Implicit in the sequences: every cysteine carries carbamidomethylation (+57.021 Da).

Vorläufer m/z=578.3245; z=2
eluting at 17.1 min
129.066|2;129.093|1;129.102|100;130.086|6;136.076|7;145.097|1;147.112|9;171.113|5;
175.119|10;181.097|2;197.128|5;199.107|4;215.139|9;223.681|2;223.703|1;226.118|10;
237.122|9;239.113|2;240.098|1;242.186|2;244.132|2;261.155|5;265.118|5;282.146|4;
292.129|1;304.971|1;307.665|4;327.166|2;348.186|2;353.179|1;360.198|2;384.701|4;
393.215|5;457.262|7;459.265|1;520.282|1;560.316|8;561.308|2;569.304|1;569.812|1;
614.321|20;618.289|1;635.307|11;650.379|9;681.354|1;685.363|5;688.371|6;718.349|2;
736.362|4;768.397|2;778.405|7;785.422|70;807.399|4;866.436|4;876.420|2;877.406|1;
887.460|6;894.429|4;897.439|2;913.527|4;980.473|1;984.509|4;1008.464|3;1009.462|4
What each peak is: 175.119 y1, 360.198 y3, 459.265 y4, 560.316 y5, 688.371 y6, 785.422 y7, 393.215 y7 2+, 457.262 y8 2+, 768.397 y7-NH3, 384.701 y7-NH3 2+, 215.139 a2, 569.812 prec-NH3 2+, 327.166 int. PQT
Sequence: ELKPQTVQGR (confidence 99%)
Mods: none
Elemental formula: C49H86N16O16
Calculated mass: 1154.6408 Da
Error: -5.5 ppm
Explained intensity: 30%
Observed mass: 1154.634 Da
Stretches of unproven order: E1-L2, Q8-G9
Likely also present: ATPTTAPGTSPR [z=2] - 614.321 y6, 685.363 y7, 887.460 y9, 984.509 y10

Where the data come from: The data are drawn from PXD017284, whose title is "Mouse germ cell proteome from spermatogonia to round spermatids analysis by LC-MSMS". Species: Mus musculus. Conditions of this sample: material: male germ cells; fraction: fraction 2. The enzyme used for digestion was trypsin. The peptide ions were fragmented by HCD; the mass spectrometer was Q Exactive HF.